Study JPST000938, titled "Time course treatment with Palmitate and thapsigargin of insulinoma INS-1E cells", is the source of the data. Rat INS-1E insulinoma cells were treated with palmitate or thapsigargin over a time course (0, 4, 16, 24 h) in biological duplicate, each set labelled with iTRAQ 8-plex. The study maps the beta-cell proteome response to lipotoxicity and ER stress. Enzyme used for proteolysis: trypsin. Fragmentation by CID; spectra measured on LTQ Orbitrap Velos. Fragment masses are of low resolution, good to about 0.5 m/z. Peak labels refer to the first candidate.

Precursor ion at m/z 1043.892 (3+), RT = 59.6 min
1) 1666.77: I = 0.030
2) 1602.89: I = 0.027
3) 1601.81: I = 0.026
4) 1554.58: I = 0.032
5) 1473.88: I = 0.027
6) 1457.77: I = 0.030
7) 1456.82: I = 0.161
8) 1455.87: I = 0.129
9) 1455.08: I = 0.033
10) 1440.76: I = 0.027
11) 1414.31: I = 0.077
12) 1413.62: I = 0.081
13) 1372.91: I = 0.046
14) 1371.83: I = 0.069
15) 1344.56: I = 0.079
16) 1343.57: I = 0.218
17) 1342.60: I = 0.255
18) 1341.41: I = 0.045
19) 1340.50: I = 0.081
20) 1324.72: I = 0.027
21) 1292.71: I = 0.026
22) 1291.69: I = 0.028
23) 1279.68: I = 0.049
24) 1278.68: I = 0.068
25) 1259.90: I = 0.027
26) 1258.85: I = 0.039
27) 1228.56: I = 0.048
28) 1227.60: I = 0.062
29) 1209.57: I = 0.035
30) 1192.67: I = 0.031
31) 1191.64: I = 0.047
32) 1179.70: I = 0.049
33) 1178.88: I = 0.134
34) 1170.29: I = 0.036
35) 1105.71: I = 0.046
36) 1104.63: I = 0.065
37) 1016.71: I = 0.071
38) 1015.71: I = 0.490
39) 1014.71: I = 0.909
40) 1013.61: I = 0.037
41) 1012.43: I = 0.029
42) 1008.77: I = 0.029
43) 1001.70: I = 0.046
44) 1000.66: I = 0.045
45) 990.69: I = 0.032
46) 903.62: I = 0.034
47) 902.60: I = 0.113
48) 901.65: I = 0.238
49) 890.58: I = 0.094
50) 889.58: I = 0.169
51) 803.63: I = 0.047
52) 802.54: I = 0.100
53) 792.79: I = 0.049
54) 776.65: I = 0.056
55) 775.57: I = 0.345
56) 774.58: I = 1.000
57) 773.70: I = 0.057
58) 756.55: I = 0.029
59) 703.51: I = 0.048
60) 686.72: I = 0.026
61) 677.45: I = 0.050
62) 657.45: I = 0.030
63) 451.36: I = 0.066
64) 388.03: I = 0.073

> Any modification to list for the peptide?
Yes. Present: an iTRAQ 8-plex tag on the N-terminus and an iTRAQ 8-plex tag on K23.

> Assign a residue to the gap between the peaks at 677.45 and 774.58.
The distance between the peaks is 97.13, which fits the residue mass of proline (P), 97.05.

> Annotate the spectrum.
451.36 (y(1) +K(itraq8)), 677.45 (y(3) +PE), 774.58 (y(4) +P), 889.58 (y(5) +D), 1104.63 (y(7) +SQ), 1191.64 (y(8) +S), 1278.68 (y(9) +S), 703.51 (b(4)), 802.54 (b(5) +V), 901.65 (b(6) +V), 1014.71 (b(7) +I), 1258.85 (b(9) +PF), 1371.83 (b(10) +L), 1013.61 (b(16)(2+)), 1178.88 (b(19)(2+) +SQD), 1340.50 (b(22)(2+) +PPE), 1000.66 (y(6)-17), 1455.87 (b(11)-17), 775.57 (y(4) 13C), 803.63 (b(5) 13C), 890.58 (y(5) 13C), 902.60 (b(6) 13C), 1015.71 (b(7) 13C), 1105.71 (y(7) 13C), 1192.67 (y(8) 13C), 1259.90 (b(9) 13C), 1279.68 (y(9) 13C), 1372.91 (b(10) 13C)

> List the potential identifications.
(itraq8)-GNVQVVIPFLTESYSSSQDPPEK(itraq8)
Est. probability: 99%

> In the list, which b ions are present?
b4, b5, b6, b7, b9, b10, b16, b19 and b22.